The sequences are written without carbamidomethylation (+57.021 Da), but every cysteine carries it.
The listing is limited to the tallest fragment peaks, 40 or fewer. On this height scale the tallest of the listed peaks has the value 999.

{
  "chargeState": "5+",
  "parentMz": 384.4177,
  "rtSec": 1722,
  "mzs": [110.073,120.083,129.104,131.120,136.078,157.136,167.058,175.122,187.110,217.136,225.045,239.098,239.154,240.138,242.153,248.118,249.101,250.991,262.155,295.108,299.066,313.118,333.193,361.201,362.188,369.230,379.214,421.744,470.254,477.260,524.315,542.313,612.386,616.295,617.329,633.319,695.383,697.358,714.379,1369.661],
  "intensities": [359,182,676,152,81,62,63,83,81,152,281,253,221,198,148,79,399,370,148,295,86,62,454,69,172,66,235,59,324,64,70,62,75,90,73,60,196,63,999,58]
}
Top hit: LQHLQGSALQKPFHASR
Conf.: secure
Runners-up: n/a
Modifications: none; Elemental formula: C85H136N28O23; Calculated mass: 1917.0333 Da; Protein match: Coiled-coil domain-containing protein 22 (CCDC22, O60826); Protein positions: 152-168; Observed mass: 1917.052 Da; Order not fixed by the main ion series: L1-Q2, L4-A8, L9-Q10
Matched peaks: 110.073 = imm. H | 120.083 = imm. F | 175.122 = y1 | 242.153 = b2 | 262.155 = y2 | 333.193 = y3 | 361.201 = b3-H2O | 362.188 = b3-NH3 | 379.214 = b3 | 421.744 = y7++ | 470.254 = y4 | 477.260 = y8-NH3++ | 542.313 = y9++ | 617.329 = y5 | 697.358 = y6-NH3 | 714.379 = y6

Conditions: The sample comes from Homo sapiens. The proteins had been digested by trypsin. Fragmentation was carried out by HCD.